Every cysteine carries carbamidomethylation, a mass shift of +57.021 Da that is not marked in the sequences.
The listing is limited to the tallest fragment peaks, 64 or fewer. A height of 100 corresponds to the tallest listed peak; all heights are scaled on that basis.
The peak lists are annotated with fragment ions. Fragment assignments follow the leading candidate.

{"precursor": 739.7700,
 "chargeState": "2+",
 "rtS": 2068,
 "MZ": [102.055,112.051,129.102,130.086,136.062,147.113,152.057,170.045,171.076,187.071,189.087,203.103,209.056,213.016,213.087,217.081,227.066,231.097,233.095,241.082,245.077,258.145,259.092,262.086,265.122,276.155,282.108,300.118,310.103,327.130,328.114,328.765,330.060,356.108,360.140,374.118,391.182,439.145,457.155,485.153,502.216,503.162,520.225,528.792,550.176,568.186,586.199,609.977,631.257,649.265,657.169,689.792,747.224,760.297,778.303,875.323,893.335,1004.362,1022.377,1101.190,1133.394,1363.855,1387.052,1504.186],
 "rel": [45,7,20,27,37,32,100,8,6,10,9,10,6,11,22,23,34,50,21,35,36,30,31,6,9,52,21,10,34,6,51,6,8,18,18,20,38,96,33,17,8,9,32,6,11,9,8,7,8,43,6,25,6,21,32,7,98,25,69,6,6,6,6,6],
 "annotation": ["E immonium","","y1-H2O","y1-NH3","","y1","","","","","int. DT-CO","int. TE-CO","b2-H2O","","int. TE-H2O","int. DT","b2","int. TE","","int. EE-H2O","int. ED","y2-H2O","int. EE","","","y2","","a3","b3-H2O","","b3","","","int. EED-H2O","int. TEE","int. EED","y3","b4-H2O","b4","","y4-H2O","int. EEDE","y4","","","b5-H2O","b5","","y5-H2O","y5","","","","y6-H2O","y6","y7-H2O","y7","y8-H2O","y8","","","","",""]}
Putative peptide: [Gln->pyro-Glu]-QDTEEDEEEDEK, probability 0.99
Modifications: cyclisation to pyroglutamate on the N-terminus
Calculated mass: 1477.5216 Da
Precursor error: +2.6 ppm
Matched intensity: 76%
Backbone bonds with an ion: 10 of 11
Organism: Homo sapiens
Measured neutral mass: 1477.525 Da
Stretches of unproven order: Q1-D2

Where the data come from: The analysed material came from Homo sapiens. Experimental condition: method: Q Exactive. The peptides come from proteins digested with trypsin. Frag. method: HCD.